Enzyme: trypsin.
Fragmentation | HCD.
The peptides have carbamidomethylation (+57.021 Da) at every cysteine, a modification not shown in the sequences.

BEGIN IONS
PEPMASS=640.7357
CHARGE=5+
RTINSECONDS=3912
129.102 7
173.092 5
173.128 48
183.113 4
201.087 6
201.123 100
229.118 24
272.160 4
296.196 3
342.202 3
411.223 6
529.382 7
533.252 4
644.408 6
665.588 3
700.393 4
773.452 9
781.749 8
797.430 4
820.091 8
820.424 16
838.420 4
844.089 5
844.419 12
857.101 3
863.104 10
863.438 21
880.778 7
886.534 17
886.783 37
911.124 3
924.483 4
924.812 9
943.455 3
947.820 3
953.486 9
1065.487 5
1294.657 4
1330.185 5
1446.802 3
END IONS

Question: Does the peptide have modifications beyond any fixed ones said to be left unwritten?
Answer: Modifications to report: none.

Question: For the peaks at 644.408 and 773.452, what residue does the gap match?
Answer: Measured gap 129.044 versus residue mass 129.043: a match to glutamate (E).

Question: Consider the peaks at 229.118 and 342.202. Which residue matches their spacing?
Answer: The two peaks differ by 113.084; this matches leucine or isoleucine (L/I), residue mass 113.084.

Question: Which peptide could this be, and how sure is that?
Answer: DIISIAEDEDLRVHFEESSKLEDLLRK
Est. probability: 99%

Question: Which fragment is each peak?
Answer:
| m/z | ion |
|---|---|
| 129.102 | y1-H2O |
| 173.092 | int(AE-CO) |
| 201.087 | int(AE) |
| 201.123 | a2 |
| 229.118 | b2 |
| 272.160 | int(SIA) |
| 342.202 | b3 |
| 411.223 | b4-H2O |
| 529.382 | y4 |
| 644.408 | y5 |
| 700.393 | y17^3+ |
| 773.452 | y6 |
| 781.749 | y19^3+ |
| 797.430 | y13^2+ |
| 820.091 | y20^3+ |
| 820.424 | y20^3+ M+1 |
| 863.104 | y21^3+ |
| 863.438 | y21^3+ M+1 |
| 886.534 | y7 |
| 886.783 | y22^3+ |
| 924.483 | y23^3+ |
| 924.812 | y23^3+ M+1 |
| 953.486 | y24^3+ |

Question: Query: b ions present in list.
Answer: b2 and b3.

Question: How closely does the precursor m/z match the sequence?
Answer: The calculated m/z comes out at 640.7354, for an error of +0.4 ppm.